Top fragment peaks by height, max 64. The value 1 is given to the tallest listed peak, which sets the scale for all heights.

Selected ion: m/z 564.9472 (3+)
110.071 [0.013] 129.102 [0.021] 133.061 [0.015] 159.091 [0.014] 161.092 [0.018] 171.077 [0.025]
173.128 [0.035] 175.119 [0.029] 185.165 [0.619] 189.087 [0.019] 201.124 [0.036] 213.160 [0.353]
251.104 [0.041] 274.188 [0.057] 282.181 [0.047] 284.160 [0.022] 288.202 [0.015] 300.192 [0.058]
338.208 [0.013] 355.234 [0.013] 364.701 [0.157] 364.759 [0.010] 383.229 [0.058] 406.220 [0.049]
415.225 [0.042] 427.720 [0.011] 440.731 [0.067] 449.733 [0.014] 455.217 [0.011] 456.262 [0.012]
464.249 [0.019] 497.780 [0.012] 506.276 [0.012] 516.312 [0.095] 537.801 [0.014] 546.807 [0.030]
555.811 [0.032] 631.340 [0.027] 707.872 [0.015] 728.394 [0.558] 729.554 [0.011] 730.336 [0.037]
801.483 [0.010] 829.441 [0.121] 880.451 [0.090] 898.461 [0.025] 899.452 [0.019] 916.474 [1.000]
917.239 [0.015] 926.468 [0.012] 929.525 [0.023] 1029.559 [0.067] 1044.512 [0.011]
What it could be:
1) DYATVVWKPEEEAR (probable)
Chemical formula: C76H113N19O25
Theoretical neutral mass: 1691.8155 Da
Error: +2.5 ppm
Explained intensity: 4%
Backbone bonds with an ion: 4 of 13
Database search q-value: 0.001
Source protein: Inactive glycosyltransferase 25 family member 3 (Cercam, A3KGW5)
Organism: Mus musculus
Neutral mass: 1691.820 Da
Residues whose order the peaks leave open: D1-Y2, A3-V6, W7-K8, P9-A13
Assigned peaks:
mz,ion
159.091,imm. W
175.119,y1
251.104,a2
707.872,y12^2
730.336,y6
1044.512,y8
Probably co-isolated: VLSTPDLEVR, charge 2, m/z 564.82; its peaks: b2 213.160, y2 274.188, b3 300.192, y4 516.312, y5 631.340, y6 728.394, y7 829.441, y8 916.474, y9 1029.559

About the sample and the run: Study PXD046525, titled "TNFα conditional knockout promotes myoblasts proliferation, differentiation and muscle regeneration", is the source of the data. The sample was obtained from Mus musculus. Recorded for this sample: material: primary myoblasts; genotype: floxed control (Tnf flox); time: 2 days differentiation; extract: cytoplasmic protein fraction. Proteins were proteolysed with trypsin. Instrument: Orbitrap Exploris 480; fragmentation: HCD.